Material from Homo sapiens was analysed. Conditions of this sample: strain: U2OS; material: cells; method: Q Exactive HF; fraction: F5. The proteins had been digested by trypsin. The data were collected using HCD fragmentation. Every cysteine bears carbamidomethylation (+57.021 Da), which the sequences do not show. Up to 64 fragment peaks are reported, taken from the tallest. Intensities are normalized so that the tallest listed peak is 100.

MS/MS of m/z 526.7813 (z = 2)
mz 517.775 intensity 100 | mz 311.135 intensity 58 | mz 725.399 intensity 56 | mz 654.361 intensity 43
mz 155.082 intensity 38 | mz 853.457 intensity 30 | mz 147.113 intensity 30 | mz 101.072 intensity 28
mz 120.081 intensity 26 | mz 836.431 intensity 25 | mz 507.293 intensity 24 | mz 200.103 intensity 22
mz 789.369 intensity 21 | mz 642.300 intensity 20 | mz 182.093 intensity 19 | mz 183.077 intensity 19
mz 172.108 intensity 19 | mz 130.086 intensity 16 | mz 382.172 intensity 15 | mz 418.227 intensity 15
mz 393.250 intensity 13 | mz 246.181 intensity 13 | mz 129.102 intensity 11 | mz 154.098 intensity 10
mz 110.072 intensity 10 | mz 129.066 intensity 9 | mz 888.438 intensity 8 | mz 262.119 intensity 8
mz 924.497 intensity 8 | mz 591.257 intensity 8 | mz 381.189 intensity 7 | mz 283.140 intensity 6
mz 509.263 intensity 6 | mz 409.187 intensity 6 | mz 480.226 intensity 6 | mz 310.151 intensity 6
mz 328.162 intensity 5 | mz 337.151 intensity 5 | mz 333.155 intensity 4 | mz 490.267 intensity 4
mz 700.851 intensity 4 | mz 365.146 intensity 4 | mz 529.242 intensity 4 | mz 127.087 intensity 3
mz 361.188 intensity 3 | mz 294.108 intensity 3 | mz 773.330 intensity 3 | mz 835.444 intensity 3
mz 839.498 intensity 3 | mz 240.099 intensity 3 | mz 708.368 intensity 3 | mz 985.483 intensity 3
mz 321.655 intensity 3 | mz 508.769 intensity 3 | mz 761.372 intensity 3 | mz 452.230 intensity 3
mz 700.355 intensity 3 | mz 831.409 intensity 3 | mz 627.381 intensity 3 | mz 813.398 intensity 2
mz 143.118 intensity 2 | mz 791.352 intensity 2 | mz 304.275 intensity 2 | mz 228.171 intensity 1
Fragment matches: 147.113 (y(1)+ +K), 246.181 (y(2)+ +V), 393.250 (y(3)+ +F), 507.293 (y(4)+ +N), 654.361 (y(5)+ +F), 725.399 (y(6)+ +A), 853.457 (y(7)+ +Q), 924.497 (y(8)+ +A), 200.103 (b(2)+ +QA), 328.162 (b(3)+ +Q), 129.102 (y(1)-H2O+), 130.086 (y(1)-NH3+), 228.171 (y(2)-H2O+), 490.267 (y(4)-NH3+), 708.368 (y(6)-NH3+), 836.431 (y(7)-NH3+), 182.093 (b(2)-H2O+), 183.077 (b(2)-NH3+), 310.151 (b(3)-H2O+), 311.135 (b(3)-NH3+), 381.189 (b(4)-H2O+), 382.172 (b(4)-NH3+), 529.242 (b(5)-NH3+), 642.300 (b(6)-H2O+), 789.369 (b(7)-H2O+), 888.438 (b(8)-H2O+), 101.072 (a(1)+), 172.108 (a(2)+), 517.775 (p-H2O++), 262.119 (internal-FN), 333.155 (internal-AFN), 361.188 (internal-NFV), 409.187 (internal-FNF), 480.226 (internal-AFNF), 120.081 (F immonium)
Plausible peptides: {"QAQAFNFVK": 0.99}
Modifications: none; Elemental formula: C49H73N13O13; Precursor error: +2.8 ppm; Intensity explained: 81%; Source protein: DNA-directed primase/polymerase protein (PRIMPOL, Q96LW4); Protein positions: 48-56; Precursor neutral mass: 1051.548 Da